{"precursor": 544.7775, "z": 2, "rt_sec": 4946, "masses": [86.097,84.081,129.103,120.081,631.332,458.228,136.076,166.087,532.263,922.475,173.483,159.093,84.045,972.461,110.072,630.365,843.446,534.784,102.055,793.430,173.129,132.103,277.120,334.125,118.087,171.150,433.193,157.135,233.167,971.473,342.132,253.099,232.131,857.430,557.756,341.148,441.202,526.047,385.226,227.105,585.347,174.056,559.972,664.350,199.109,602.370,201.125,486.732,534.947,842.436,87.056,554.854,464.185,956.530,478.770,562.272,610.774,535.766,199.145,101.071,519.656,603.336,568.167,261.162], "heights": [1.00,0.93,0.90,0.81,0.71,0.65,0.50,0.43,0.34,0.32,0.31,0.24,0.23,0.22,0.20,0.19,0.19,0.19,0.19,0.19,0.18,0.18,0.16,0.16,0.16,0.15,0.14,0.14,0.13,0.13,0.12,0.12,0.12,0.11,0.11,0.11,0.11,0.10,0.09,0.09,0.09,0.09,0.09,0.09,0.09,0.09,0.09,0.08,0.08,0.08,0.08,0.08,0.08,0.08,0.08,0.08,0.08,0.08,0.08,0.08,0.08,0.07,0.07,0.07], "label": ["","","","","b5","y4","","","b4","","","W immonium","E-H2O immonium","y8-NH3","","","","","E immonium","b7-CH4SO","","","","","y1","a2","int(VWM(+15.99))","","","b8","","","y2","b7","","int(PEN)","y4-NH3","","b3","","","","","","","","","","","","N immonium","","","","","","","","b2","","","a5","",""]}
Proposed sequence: VVWM(+15.99)VPENV
Match probability: 99%
Other contenders: none in contention
Mods: oxidation on M4 | Chemical formula: C50H77N11O14S | Mass error: +3.0 ppm | Cleavages seen: 6 of 8 | Species: Homo sapiens | Neutral mass: 1087.540 Da

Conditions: In terms of species, the sample is from Homo sapiens. Sample conditions: run type: fraction series; strain: SK-N-MC expressing HLA-A*02:01; material: cells; health: Ewing sarcoma; treatment: interferon gamma; dose: 100 IU/mL; time: 24 h; extract: HLA class I peptides (bb7.2 immunoprecipitation); fraction: 7. Enzyme field: none; sample not digested. Instrument: Orbitrap Fusion, HCD.